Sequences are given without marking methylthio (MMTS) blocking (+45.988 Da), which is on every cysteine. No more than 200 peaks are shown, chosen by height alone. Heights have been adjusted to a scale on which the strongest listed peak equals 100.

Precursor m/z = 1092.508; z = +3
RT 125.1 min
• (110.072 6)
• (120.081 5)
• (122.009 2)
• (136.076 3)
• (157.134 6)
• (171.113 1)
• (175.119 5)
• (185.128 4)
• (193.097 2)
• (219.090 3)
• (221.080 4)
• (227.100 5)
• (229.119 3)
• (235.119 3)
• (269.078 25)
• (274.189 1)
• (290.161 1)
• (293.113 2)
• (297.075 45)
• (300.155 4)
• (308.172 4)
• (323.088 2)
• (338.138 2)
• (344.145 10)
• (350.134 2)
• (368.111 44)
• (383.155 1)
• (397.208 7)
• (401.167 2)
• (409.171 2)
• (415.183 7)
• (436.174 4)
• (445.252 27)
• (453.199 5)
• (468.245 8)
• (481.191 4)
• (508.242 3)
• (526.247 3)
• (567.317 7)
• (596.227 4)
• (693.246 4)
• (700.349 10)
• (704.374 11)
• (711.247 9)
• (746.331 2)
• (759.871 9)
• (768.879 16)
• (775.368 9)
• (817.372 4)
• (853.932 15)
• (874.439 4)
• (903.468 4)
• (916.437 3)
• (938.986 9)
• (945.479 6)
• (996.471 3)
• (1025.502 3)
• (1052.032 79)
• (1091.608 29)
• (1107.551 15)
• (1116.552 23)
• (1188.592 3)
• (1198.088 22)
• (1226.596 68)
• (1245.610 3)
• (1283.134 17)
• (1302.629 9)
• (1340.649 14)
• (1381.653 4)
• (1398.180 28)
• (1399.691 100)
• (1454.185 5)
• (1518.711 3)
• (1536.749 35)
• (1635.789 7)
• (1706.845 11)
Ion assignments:
ion	m/z
y1+	175.119
y2+	274.189
y4+	445.252
y8+	775.368
y9+	874.439
y10+	945.479
y13+	1188.592
y14+	1245.610
y15+	1302.629
y16+	1399.691
y16++	700.349
y17+	1536.749
y17++	768.879
y19+	1706.845
y19++	853.932
y20++	903.468
y21++	938.986
y23++	1052.032
y24++	1116.552
y25++	1198.088
y26++	1226.596
y27++	1283.134
y28++	1340.649
y29++	1398.180
b2+	297.075
b3+	368.111
b4+	481.191
b5+	596.227
b6+	711.247
y17-H2O++	759.871
y24-H2O++	1107.551
b6-H2O+	693.246
a1+	122.009
a2+	269.078
a4+	453.199
int AI-CO	157.134
int LG	171.113
int AI	185.128
int ID	229.119
int HP	235.119
int YE	293.113
int AID	300.155
int AVH	308.172
int IDD	344.145
int GYE	350.134
int PEAV	397.208
int DDLG	401.167
int AIDD	415.183
int PEAVA	468.245
int PEAVAV	567.317
imm H	110.072
imm F	120.081
imm Y	136.076
Candidate: CFAIDDLGYEPEAVAVHPGGGSVAVGGTDGNVR
Estimated confidence: 0.99
Modified residues: only the fixed ones
Backbone bonds with an ion: 23 of 32
Source protein: WD repeat-containing protein 1 (WDR1, O93277)
Residues whose order the peaks leave open: C1-F2, P11-E12, A15-V16, G21-V23, G26-D29, G30-N31

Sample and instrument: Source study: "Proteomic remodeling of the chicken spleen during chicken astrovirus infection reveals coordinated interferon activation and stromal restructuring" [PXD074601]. The analysed material came from Gallus gallus. Experimental condition: strain: specific-pathogen-free White Leghorn; material: spleen; time: 4 days post-infection. Enzyme used for proteolysis: trypsin. Spectrometer: Q Exactive.